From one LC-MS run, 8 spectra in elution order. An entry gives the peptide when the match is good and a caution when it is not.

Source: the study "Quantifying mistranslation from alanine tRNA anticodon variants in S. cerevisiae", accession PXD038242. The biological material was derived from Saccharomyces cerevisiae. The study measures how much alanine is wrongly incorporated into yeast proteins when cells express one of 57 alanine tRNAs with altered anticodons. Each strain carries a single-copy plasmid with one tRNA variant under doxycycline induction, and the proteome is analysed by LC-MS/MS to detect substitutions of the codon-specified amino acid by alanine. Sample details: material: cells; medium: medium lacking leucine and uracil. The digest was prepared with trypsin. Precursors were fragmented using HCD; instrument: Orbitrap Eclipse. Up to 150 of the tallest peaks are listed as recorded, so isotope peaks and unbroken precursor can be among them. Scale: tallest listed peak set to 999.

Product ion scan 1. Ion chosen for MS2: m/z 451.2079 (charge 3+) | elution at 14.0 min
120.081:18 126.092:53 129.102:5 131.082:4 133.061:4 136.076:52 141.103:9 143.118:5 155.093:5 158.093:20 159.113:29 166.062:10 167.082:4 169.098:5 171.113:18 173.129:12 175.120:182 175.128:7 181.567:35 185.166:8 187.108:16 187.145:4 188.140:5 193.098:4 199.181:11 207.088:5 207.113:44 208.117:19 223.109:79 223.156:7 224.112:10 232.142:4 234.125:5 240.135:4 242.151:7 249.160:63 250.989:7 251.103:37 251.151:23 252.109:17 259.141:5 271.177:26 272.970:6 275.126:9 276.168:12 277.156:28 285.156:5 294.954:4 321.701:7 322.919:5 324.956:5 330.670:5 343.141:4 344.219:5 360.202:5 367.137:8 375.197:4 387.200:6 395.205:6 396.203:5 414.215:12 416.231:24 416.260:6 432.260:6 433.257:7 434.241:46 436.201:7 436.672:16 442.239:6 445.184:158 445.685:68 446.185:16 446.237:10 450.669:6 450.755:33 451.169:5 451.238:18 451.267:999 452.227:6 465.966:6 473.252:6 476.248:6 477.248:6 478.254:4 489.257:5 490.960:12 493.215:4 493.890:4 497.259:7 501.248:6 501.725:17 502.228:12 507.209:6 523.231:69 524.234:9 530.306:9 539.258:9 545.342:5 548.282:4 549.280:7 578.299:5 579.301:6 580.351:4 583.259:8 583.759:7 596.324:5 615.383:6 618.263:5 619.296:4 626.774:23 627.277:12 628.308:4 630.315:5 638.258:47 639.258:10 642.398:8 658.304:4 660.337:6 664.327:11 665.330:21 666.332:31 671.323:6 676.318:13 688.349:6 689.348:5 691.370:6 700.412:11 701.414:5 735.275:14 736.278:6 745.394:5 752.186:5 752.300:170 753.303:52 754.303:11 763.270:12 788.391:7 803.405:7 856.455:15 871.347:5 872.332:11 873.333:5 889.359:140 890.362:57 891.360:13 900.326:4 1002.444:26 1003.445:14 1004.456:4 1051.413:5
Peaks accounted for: immonium Y = 136.076; y1-NH3 = 158.093; a2 = 159.113; b2-H2O = 169.098; y1 = 175.120; b2 = 187.108; int(SY-CO) = 223.109; int(IH-CO) = 223.156; int(SY-CO) isotope = 224.112; int(YI-CO) = 249.160; int(SY) = 251.103; int(IH) = 251.151; int(HN) = 252.109; y2-NH3 = 259.141; y2 = 276.168; int(YI) = 277.156; int(HND) = 367.137; int(YIH) = 414.215; y3 = 436.201; y7-NH3^2+ = 436.672; y7^2+ = 445.184; y7^2+ isotope = 445.685; y7^2+ 2nd isotope = 446.185; y8-NH3^2+ = 493.215; int(SYIH) = 501.248; y8^2+ = 501.725; y8^2+ isotope = 502.228; y4 = 523.231; y4 isotope = 524.234; y9^2+ = 583.259; y9^2+ isotope = 583.759; y10-NH3^2+ = 618.263; y10^2+ = 626.774; y10^2+ isotope = 627.277; y5 = 638.258; y5 isotope = 639.258; y6-NH3 = 735.275; y6-NH3 isotope = 736.278; y6 = 752.300; y6 isotope = 753.303; y6 2nd isotope = 754.303; y7-H2O = 871.347; y7-NH3 = 872.332; y7-NH3 isotope = 873.333; y7 = 889.359; y7 isotope = 890.362; y7 2nd isotope = 891.360; y8 = 1002.444; y8 isotope = 1003.445; y8 2nd isotope = 1004.456
Possible peptides:
1. VSYIHNDSC(+57.02)TR, probability 99%
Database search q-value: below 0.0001

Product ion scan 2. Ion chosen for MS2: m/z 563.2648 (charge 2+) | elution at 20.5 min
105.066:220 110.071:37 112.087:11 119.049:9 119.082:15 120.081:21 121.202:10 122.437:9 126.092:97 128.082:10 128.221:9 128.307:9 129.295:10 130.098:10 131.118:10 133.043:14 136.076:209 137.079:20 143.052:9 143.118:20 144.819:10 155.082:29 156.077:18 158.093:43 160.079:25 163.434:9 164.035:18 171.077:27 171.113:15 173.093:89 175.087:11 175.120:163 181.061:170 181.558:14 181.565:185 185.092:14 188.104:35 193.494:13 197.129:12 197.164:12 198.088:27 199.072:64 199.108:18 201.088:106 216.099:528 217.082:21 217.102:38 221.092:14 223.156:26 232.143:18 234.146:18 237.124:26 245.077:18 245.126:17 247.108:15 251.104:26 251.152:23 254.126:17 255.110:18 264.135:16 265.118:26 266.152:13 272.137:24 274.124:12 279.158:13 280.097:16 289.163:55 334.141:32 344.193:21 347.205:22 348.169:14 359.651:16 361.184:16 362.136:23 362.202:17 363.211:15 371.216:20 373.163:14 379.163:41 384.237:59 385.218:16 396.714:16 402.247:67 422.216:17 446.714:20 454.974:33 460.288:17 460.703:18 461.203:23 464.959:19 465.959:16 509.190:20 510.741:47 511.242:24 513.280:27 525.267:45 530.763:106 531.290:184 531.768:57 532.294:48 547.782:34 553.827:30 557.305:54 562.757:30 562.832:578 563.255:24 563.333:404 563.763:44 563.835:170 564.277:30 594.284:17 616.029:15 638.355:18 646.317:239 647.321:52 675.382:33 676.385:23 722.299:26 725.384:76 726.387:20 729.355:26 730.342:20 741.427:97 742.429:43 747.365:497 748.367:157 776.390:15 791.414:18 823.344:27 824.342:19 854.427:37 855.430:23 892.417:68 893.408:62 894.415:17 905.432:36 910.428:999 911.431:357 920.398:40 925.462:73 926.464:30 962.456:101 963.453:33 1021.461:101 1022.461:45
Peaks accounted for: immonium R-NH3 = 112.087; immonium Y = 136.076; immonium Y isotope = 137.079; y1-NH3 = 158.093; y1 = 175.120; a2 = 188.104; b2-H2O = 198.088; b2-NH3 = 199.072; b2 = 216.099; int(TD) = 217.082; b2 isotope = 217.102; int(YT-CO) = 237.124; int(DE) = 245.077; int(YT-H2O) = 247.108; int(YT) = 265.118; y4^2+ = 266.152; y2-NH3 = 272.137; y2 = 289.163; b3-NH3 = 362.136; b3 = 379.163; y3-H2O = 384.237; y3-NH3 = 385.218; y3 = 402.247; y7-H2O^2+ = 446.714; int(YTDE) = 509.190; y8-H2O^2+ = 510.741; y8-H2O^2+ isotope = 511.242; y4-H2O = 513.280; y4 = 531.290; y4 isotope = 532.294; y5 = 646.317; y5 isotope = 647.321; y6-H2O = 729.355; y6-NH3 = 730.342; y6 = 747.365; y6 isotope = 748.367; y7-H2O = 892.417; y7-NH3 = 893.408; y7-NH3 isotope = 894.415; y7 = 910.428; y7 isotope = 911.431; y8-NH3 = 1021.461; y8-NH3 isotope = 1022.461
Possible peptides:
1. SQYTDEINR, probability 99%
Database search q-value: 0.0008
Likely also present: AEAESLYQSK (2+), giving b2 = 201.088; y2 = 234.146; y3 = 362.202; y4 = 525.267; y5 = 638.355; y6 = 725.384; y7 = 854.427; y8 = 925.462

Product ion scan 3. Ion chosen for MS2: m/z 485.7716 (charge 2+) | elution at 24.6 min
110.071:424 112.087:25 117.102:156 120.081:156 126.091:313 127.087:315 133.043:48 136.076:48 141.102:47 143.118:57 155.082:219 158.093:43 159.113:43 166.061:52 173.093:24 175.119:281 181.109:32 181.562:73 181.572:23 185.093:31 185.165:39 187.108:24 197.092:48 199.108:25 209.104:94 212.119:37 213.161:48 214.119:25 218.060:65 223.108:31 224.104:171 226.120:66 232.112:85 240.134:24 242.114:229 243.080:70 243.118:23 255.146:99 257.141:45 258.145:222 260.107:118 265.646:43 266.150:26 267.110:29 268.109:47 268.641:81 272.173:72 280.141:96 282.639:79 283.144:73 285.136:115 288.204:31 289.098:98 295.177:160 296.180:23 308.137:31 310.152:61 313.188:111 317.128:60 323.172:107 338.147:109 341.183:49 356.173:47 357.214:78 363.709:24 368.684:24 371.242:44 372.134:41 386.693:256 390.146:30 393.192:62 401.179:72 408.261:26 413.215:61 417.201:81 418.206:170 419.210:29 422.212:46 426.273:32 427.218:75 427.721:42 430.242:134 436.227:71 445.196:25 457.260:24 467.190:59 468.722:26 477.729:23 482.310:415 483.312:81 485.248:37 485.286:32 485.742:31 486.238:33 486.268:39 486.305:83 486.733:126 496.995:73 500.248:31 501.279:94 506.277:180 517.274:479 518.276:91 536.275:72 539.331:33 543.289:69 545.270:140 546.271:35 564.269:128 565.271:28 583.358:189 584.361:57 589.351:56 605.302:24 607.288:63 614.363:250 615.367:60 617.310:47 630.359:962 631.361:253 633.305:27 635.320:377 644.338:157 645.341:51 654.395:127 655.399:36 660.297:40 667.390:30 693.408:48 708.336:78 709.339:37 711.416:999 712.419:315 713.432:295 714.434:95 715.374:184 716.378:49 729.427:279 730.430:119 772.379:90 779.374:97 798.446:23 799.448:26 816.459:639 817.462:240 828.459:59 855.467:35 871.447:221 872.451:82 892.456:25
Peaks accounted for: immonium R-NH3 = 112.087; a2 = 127.087; b2 = 155.082; y1-NH3 = 158.093; y1 = 175.119; a3 = 214.119; b3-H2O = 224.104; b3 = 242.114; b3 isotope = 243.118; a4 = 313.188; b4-H2O = 323.172; b4 = 341.183; y3-NH3 = 401.179; y3 = 418.206; y3 isotope = 419.210; int(VIVN) = 426.273; y8^2+ = 457.260; y4-NH3 = 500.248; y4 = 517.274; y4 isotope = 518.276; y5 = 630.359; y5 isotope = 631.361; y6-H2O = 711.416; y6-H2O isotope = 712.419; y6 = 729.427; y6 isotope = 730.430; y7-H2O = 798.446; y7 = 816.459; y7 isotope = 817.462
Possible peptides:
1. GPSVIVNER, probability 99%
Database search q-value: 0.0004
Likely also present: VC(+57.02)GATPLPR (2+), giving b2 = 260.107; y2 = 272.173; b3 = 317.128; y4 = 482.310; y5 = 583.358; y6 = 654.395; y8 = 871.447

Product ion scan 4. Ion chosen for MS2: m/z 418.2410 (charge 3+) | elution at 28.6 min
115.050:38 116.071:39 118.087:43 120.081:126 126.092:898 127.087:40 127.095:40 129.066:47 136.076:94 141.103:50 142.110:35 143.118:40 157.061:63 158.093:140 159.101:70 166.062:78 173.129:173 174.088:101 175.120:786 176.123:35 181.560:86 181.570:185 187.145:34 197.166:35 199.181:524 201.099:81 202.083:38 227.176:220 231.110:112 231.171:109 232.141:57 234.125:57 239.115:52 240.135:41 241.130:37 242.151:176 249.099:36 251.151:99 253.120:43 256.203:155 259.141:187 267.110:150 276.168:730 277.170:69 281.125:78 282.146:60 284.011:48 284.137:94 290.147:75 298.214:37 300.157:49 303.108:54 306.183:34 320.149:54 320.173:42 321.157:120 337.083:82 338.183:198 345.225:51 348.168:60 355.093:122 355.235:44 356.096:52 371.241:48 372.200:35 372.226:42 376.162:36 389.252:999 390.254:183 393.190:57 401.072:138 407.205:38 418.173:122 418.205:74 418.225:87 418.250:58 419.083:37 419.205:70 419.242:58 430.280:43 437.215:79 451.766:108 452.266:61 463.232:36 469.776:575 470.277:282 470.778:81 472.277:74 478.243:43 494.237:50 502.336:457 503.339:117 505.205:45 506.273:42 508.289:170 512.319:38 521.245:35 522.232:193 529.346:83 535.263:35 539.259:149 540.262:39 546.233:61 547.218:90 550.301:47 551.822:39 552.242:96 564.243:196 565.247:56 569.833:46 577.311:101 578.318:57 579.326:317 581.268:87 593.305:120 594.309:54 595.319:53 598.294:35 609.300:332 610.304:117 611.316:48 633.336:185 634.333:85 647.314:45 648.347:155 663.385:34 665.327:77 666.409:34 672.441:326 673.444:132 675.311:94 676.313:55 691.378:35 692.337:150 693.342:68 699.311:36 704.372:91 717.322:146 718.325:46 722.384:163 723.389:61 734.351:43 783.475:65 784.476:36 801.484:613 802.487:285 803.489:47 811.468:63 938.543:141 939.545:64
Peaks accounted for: immonium K(ac)-NH3 = 126.092; immonium K(ac)-NH3 isotope = 127.095; immonium K(ac) = 143.118; y1-NH3 = 158.093; a2 = 174.088; y1 = 175.120; y1 isotope = 176.123; b2 = 202.083; y2-NH3 = 259.141; y2 = 276.168; y2 isotope = 277.170; int(SIH-H2O) = 320.173; int(SIH) = 338.183; y3-H2O = 371.241; y3-NH3 = 372.226; y3 = 389.252; y3 isotope = 390.254; int(HEK(+42.01)-H2O) = 419.205; int(HEK(+42.01)) = 437.215; y7^2+ = 469.776; y7^2+ isotope = 470.277; y7^2+ 2nd isotope = 470.778; y4 = 502.336; y4 isotope = 503.339; int(IHEK(+42.01)) = 550.301; b5-NH3 = 564.243; b5-NH3 isotope = 565.247; y9^2+ = 569.833; b5 = 581.268; y5 = 672.441; y5 isotope = 673.444; b6-NH3 = 734.351; y6-H2O = 783.475; y6-H2O isotope = 784.476; y6 = 801.484; y6 isotope = 802.487; y6 2nd isotope = 803.489; y7 = 938.543; y7 isotope = 939.545
Possible peptides:
1. NSIHEK(+42.01)LITR, probability 99%
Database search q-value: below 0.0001

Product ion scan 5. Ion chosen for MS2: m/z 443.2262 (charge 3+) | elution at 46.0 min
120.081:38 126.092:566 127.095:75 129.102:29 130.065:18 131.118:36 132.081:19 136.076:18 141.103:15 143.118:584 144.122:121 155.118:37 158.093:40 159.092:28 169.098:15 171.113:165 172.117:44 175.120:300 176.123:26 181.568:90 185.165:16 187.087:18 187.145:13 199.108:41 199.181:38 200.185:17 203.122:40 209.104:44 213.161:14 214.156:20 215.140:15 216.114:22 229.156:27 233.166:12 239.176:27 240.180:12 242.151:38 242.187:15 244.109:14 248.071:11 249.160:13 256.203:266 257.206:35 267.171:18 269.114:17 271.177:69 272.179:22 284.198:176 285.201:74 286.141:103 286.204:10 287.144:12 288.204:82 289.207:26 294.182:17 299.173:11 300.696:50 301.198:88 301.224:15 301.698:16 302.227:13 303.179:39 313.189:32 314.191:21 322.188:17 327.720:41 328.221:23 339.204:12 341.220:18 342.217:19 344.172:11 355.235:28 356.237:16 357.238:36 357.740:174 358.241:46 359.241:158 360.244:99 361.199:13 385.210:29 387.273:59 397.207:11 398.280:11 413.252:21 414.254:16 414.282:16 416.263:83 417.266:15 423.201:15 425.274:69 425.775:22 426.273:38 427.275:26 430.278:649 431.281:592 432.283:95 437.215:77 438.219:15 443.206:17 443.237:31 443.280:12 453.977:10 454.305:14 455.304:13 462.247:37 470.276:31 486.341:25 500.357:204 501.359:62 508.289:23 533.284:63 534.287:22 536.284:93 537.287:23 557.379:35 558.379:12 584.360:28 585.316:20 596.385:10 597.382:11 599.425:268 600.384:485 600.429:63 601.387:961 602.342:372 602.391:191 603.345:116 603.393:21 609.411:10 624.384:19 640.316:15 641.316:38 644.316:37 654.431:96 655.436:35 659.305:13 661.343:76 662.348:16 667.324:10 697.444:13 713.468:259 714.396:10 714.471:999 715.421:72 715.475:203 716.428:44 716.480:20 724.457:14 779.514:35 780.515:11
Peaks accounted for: y1-NH3 = 158.093; immonium W = 159.092; y1 = 175.120; y1 isotope = 176.123; b2 = 209.104; b3 = 322.188; y2-NH3 = 344.172; y2 = 361.199; b4 = 437.215; b4 isotope = 438.219; y3 = 462.247; a5 = 508.289; y4 = 533.284; y4 isotope = 534.287; b5 = 536.284; b5 isotope = 537.287; y5-NH3 = 644.316; y5 = 661.343; y5 isotope = 662.348; b6 = 667.324
Possible peptides:
1. HAIDVMQATWR, probability 90%
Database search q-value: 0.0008

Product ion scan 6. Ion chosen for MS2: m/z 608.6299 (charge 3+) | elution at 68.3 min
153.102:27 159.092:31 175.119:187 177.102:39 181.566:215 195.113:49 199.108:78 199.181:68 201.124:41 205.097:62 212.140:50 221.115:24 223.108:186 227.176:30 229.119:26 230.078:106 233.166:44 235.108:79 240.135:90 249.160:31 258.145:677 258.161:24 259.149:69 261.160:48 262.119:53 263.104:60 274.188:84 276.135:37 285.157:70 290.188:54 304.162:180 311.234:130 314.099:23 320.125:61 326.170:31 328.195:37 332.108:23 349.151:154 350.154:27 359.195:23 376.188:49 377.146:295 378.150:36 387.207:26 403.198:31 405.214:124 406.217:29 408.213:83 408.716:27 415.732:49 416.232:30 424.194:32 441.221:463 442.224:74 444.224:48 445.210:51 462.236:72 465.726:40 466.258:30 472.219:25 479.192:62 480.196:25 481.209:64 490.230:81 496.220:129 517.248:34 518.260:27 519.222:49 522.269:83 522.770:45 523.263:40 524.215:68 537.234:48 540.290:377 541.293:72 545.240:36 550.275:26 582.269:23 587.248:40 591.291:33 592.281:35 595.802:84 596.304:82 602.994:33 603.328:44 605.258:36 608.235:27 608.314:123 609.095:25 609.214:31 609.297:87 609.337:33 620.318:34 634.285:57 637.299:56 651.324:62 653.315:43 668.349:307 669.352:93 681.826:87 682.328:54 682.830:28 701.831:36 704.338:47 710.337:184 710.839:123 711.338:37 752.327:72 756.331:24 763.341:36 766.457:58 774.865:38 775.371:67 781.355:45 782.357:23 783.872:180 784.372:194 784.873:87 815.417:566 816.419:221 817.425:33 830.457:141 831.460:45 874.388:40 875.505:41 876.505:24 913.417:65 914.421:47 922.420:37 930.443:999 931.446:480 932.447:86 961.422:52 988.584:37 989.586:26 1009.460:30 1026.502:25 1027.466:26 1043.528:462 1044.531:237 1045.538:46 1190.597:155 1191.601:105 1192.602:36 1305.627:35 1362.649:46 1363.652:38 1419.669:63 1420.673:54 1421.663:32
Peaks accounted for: y1 = 175.119; int(FG-CO) = 177.102; int(LD-CO) = 201.124; int(FG) = 205.097; y3^2+ = 221.115; b4-NH3^2+ = 223.108; int(LD) = 229.119; int(GGD) = 230.078; int(FL-CO) = 233.166; int(DF-CO) = 235.108; b2-H2O = 240.135; b2 = 258.145; b2 isotope = 259.149; int(FL) = 261.160; int(FGG) = 262.119; int(DF) = 263.104; int(FQ) = 276.135; y2 = 304.162; int(GDF) = 320.125; int(DFL) = 376.188; int(FGGD) = 377.146; int(FGGD) isotope = 378.150; b3-H2O = 387.207; b3 = 405.214; b3 isotope = 406.217; y6^2+ = 408.213; y6^2+ isotope = 408.716; y3-NH3 = 424.194; y3 = 441.221; y3 isotope = 442.224; b4-H2O = 444.224; b4-NH3 = 445.210; b4 = 462.236; y7^2+ = 465.726; int(DFQV) = 490.230; y8^2+ = 522.269; y8^2+ isotope = 522.770; y4-NH3 = 523.263; y4 = 540.290; y4 isotope = 541.293; y9^2+ = 595.802; y9^2+ isotope = 596.304; b6 = 634.285; y5-NH3 = 651.324; y10^2+ = 653.315; y5 = 668.349; y5 isotope = 669.352; y11^2+ = 681.826; y11^2+ isotope = 682.328; y11^2+ 2nd isotope = 682.830; y12-NH3^2+ = 701.831; y12^2+ = 710.337; y12^2+ isotope = 710.839; y12^2+ 2nd isotope = 711.338; b7-H2O = 763.341; y13-H2O^2+ = 774.865; y13-H2O^2+ isotope = 775.371; b7 = 781.355; b7 isotope = 782.357; y13^2+ = 783.872; y13^2+ isotope = 784.372; y13^2+ 2nd isotope = 784.873; y6 = 815.417; y6 isotope = 816.419; y6 2nd isotope = 817.425; y7-NH3 = 913.417; y7-NH3 isotope = 914.421; y7 = 930.443; y7 isotope = 931.446; y7 2nd isotope = 932.447; b9 = 1009.460; y8-NH3 = 1026.502; y8 = 1043.528; y8 isotope = 1044.531; y8 2nd isotope = 1045.538; y9 = 1190.597; y9 isotope = 1191.601; y9 2nd isotope = 1192.602; y10 = 1305.627; y11 = 1362.649; y11 isotope = 1363.652; y12 = 1419.669; y12 isotope = 1420.673
Possible peptides:
1. SK(+42.01)FGGDFLDFQVHER, probability 80%
2. (+42.01)-SKFGGDFLDFQVHER, probability 20%

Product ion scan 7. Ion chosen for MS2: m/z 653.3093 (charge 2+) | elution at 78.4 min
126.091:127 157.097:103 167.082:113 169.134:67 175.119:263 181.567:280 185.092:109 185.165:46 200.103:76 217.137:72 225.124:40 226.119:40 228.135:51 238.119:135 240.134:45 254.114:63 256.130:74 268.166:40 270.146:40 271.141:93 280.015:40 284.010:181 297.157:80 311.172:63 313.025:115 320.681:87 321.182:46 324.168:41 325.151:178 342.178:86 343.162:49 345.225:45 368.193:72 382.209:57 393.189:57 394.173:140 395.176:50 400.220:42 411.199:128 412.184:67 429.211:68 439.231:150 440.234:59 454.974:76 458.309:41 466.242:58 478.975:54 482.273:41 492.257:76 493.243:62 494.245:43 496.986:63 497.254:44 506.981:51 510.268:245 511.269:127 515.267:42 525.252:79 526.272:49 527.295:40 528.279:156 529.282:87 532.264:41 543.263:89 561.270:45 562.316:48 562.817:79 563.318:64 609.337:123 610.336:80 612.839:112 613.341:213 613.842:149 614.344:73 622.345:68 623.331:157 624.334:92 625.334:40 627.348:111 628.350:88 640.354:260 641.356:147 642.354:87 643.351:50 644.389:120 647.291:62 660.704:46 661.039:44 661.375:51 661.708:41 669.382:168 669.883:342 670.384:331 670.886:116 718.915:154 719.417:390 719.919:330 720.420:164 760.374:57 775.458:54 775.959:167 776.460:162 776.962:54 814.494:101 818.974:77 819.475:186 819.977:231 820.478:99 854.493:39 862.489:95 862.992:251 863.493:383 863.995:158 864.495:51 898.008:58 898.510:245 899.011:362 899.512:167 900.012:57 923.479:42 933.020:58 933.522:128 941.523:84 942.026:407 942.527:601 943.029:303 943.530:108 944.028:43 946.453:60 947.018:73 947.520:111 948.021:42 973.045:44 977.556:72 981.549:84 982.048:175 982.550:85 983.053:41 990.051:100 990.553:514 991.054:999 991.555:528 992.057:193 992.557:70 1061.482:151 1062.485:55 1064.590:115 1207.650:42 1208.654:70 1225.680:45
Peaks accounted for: y1 = 175.119; a2 = 217.137; y4 = 532.264; y5 = 647.291; y6 = 760.374; y7 = 946.453; y8 = 1061.482; y8 isotope = 1062.485
Possible peptides:
1. IMDWLDNWGR, probability 90%
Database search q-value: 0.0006

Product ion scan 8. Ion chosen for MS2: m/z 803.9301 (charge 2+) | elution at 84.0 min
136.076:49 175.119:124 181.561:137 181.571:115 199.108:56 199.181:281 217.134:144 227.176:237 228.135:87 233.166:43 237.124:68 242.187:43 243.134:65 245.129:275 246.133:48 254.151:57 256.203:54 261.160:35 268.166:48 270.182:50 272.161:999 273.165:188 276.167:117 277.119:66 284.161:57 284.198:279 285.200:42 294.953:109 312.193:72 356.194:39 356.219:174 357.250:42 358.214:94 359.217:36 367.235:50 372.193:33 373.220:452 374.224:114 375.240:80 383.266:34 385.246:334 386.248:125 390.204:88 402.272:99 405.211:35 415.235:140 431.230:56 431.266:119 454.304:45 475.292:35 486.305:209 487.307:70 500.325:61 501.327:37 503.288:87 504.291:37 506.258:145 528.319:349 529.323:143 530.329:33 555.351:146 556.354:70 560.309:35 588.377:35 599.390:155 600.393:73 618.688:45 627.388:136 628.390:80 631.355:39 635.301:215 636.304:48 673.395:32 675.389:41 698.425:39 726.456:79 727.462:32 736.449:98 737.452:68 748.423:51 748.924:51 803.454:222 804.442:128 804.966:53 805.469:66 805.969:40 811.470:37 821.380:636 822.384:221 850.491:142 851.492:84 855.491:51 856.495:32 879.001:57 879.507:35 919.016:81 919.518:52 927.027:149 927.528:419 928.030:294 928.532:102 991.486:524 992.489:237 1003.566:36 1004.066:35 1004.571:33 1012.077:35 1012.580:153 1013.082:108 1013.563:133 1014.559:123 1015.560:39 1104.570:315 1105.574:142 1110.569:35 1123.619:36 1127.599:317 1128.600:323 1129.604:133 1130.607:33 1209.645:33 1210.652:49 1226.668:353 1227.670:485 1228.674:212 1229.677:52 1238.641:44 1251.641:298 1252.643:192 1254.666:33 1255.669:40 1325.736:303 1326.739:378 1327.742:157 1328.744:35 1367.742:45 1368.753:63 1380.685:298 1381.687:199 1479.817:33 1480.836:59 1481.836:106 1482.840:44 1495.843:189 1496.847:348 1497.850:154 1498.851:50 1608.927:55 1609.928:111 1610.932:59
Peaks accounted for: y1 = 175.119; a2 = 199.181; b2 = 227.176; y2 = 276.167; b3 = 356.219; int(LEF-H2O) = 372.193; int(LEF) = 390.204; y3 = 405.211; int(FLK(+42.01)) = 431.266; a4 = 475.292; b4 = 503.288; b4 isotope = 504.291; y4 = 506.258; int(EFLK(+42.01)) = 560.309; y5 = 635.301; y5 isotope = 636.304; y6 = 821.380; y6 isotope = 822.384; y7 = 991.486; y7 isotope = 992.489; y8 = 1104.570; y8 isotope = 1105.574; y9 = 1251.641; y9 isotope = 1252.643; y10 = 1380.685; y10 isotope = 1381.687
Possible peptides:
1. LLEFLK(+42.01)WETETR, probability 99%
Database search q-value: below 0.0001